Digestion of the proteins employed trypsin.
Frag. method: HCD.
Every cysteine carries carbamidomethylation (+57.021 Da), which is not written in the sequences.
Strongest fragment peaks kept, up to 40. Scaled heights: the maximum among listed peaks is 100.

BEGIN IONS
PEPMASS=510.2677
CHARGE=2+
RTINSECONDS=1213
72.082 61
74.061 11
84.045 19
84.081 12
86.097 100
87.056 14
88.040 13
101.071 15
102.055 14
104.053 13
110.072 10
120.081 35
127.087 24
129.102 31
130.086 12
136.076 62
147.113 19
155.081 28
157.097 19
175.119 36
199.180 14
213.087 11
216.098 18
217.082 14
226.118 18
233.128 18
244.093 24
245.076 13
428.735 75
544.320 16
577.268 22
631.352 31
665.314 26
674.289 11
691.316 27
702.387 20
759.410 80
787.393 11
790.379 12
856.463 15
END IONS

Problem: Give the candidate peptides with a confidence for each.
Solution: YPGASGVNVR (prob. 99%)

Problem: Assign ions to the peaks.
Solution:
- Imm-V, 72.082
- Imm-N, 87.056
- internal PG-28, 127.087
- internal GV-28, 129.102
- Imm-Y, 136.076
- internal PG, 155.081
- internal GV, 157.097
- y1, 175.119
- internal GAS, 216.098
- internal PGA, 226.118
- a2, 233.128
- y9^2+, 428.735
- y5, 544.320
- y6, 631.352
- y7, 702.387
- y8, 759.410
- y9, 856.463

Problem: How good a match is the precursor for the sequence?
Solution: The m/z should be 510.2671 in theory, so the error is +1.2 ppm.

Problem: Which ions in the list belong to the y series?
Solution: y1, y5, y6, y7, y8 and y9.

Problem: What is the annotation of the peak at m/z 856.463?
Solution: It is y9 at m/z 856.463: the last 9 residues (PGASGVNVR), charge 1+.